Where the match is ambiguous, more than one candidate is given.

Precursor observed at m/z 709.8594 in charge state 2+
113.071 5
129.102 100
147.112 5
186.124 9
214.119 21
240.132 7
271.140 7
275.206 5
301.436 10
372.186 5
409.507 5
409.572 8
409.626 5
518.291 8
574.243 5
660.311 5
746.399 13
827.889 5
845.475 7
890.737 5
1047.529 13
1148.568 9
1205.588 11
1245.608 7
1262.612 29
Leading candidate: [+57.0215]-VGGTSDVEVNEKK
How sure: fairly high
Monoisotopic mass: 1417.7049 Da
Mass error: -0.5 ppm
Bond coverage: 9 of 12
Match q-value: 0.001
Fragment matches: 129.102 -> a1, 147.112 -> y1, 186.124 -> a2, 214.119 -> b2, 271.140 -> b3, 275.206 -> y2, 372.186 -> b4, 518.291 -> y4, 574.243 -> b6, 746.399 -> y6, 845.475 -> y7, 1047.529 -> y9, 1148.568 -> y10, 1205.588 -> y11, 1262.612 -> y12

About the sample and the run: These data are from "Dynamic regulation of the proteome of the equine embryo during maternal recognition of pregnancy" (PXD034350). In terms of species, the sample is from Equus caballus. Recorded for this sample: material: embryo (conceptus). The protease used was trypsin. MS2 spectra: HCD, acquired on Q Exactive HF.